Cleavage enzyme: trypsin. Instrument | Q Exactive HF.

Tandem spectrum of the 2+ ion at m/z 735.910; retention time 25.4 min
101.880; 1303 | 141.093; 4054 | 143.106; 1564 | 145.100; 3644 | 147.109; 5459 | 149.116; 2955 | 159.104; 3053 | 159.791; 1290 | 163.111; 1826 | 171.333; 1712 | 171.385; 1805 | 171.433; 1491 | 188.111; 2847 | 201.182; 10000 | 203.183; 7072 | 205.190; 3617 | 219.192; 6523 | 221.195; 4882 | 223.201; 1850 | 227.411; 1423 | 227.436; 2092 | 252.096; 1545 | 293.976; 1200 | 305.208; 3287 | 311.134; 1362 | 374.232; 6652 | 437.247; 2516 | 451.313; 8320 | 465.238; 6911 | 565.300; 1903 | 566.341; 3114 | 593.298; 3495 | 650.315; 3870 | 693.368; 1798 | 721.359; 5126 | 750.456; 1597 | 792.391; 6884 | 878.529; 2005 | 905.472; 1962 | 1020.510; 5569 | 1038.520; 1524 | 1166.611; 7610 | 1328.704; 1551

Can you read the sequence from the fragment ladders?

Given a precursor m/z of 735.910 and a charge of 2+, the neutral mass equals 1469.805 Da.

In the y series, reading runs from the C-terminus and begins at water plus a proton (19.018):
y1 451.313: +432.295 = K(+304.21)
y2 566.341: +115.028 = D
y4 750.456: +184.115 = a gap, perhaps A + L/I
y? 878.529: +128.073 = a gap, perhaps Q, or A + G
Interval from the last y ion to the full peptide (MH+): 592.28 = a gap, perhaps C(+57.02) + Q, after taking off the terminal +304.21

b-ion series, N-terminus onward, starting at 1.007 (a proton):
b1 465.238: +464.231 = C(+57.02) with the terminal +304.21
b2 593.298: +128.060 = Q
b3 650.315: +57.017 = G
b4 721.359: +71.044 = A
b5 792.391: +71.032 = A
b6 905.472: +113.081 = L/I
b7 1020.510: +115.038 = D
Subtracting water and the last b ion from MH+: 432.29 = K(+304.21)

The peptide in the match is [iTRAQ8plex]-C[Carbamidomethyl]QGAALDK[iTRAQ8plex], at 1469.812 Da by calculation. Caveat: nothing in these steps tells L from I.

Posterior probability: 99%
Peak assignments:
intact tag	305.208
a1	437.247
y1	451.313
b1	465.238
a2	565.300
y2	566.341
b2	593.298
b3	650.315
b4	721.359
y4	750.456
b5	792.391
y6	878.529
b6	905.472
b7	1020.510